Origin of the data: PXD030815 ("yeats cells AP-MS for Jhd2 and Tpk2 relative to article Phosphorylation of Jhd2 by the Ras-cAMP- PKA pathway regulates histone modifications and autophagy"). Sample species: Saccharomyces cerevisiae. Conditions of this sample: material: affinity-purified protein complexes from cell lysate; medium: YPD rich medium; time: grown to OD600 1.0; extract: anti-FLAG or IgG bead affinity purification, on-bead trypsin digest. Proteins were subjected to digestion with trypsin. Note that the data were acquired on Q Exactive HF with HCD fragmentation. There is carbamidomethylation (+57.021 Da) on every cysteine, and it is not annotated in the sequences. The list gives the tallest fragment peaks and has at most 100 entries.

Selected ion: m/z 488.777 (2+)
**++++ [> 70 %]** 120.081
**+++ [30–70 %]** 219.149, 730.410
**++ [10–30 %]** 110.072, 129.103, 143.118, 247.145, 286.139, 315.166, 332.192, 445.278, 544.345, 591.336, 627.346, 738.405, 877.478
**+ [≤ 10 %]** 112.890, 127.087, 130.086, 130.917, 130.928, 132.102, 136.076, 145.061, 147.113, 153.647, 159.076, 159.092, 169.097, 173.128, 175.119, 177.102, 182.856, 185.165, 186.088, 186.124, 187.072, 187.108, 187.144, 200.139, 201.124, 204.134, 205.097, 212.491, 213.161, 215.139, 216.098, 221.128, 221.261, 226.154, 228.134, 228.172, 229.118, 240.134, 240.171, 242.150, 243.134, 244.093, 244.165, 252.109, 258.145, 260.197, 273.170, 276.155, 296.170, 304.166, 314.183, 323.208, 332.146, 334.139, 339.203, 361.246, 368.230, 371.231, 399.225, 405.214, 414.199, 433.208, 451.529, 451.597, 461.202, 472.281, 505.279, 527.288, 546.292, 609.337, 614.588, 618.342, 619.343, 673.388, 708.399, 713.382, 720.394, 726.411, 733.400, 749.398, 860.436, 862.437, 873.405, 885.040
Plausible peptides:
1) VFGEVIQGK: firm
Molecular formula: C45H73N11O13
Share of listed intensity explained: 68%
Bonds covered: 8 of 8
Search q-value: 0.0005
Source protein: Peptidyl-prolyl cis-trans isomerase CPR6 (CPR6, P53691)
Location: 137-145
Species: Saccharomyces cerevisiae
Cleavage: one end was not made by the enzyme
Assigned peaks:
mz,ion
147.113,y1 +K
204.134,y2 +G
332.192,y3 +Q
445.278,y4 +I
544.345,y5 +V
673.388,y6 +E
730.410,y7 +G
877.478,y8 +F
247.145,b2 +VF
304.166,b3 +G
433.208,b4 +E
129.103,y1-H2O
130.086,y1-NH3
186.124,y2-H2O
187.108,y2-NH3
314.183,y3-H2O
315.166,y3-NH3
713.382,y7-NH3
627.346,b6-H2O
219.149,a2
405.214,a4
159.076,internal GE-CO
177.102,internal FG-CO
185.165,internal VI-CO
186.088,internal QG
187.072,internal GE
201.124,internal EV-CO
205.097,internal FG
213.161,internal VI
229.118,internal EV
242.150,internal IQ
286.139,internal GEV
334.139,internal FGE
399.225,internal GEVI
120.081,F immonium